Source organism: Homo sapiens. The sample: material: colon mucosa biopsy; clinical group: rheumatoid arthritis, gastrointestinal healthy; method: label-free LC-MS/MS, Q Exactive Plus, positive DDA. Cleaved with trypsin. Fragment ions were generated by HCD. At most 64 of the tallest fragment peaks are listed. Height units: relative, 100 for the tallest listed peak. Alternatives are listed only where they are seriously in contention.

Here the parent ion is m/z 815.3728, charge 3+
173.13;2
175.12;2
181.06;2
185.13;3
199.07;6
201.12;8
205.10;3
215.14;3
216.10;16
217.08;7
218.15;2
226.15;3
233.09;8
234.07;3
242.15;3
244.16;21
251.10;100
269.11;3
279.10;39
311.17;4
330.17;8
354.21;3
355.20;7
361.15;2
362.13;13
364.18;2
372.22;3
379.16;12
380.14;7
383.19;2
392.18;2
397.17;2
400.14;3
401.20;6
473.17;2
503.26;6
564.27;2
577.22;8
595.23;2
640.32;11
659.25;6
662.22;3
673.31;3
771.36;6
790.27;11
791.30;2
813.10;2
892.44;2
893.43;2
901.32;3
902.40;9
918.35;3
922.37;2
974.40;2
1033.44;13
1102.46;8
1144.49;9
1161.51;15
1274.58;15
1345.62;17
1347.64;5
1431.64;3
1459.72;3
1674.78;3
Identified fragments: 251.10 [a2], 279.10 [b2], 244.16 [y2], 1345.62 [y11], 216.10 [internal SQ], 1274.58 [y10], 1161.51 [y9], 1033.44 [y8], 362.13 [internal YSE-H2O], 379.16 [internal SQY], 640.32 [y5], 1144.49 [y9-NH3], 902.40 [y7], 330.17 [internal SEI], 201.12 [internal IS], 217.08 [internal SE], 380.14 [internal YSE], 355.20 [y3-NH3], 401.20 [internal SEIA], 771.36 [y6], 503.26 [y4], 199.07 [internal SE-H2O], 400.14 [internal MMH], 185.13 [internal IA], 354.21 [y3-H2O], 242.15 [internal IQ], 673.31 [y11²⁺], 269.11 [internal MH], 226.15 [y2-H2O], 1674.78 [y14], 372.22 [y3], 397.17 [internal HMQ], 173.13 [internal IS-CO], 392.18 [b3], 364.18 [a3]
Assignment: N(+0.98)YISQYSEIAIQMMMHMQPK (prob. 99%)
Modified residues: deamidation on N1 | Elemental formula: C106H166N26O32S4 | Calculated monoisotopic mass: 2443.1044 Da | Share of listed intensity explained: 79% | Cleavages seen: 13 of 19 | Protein's organism: Homo sapiens | Neutral mass: 2443.097 Da | Order not shown by the fragments: N1-Y2, S4-Y6, S7-I9, P19-K20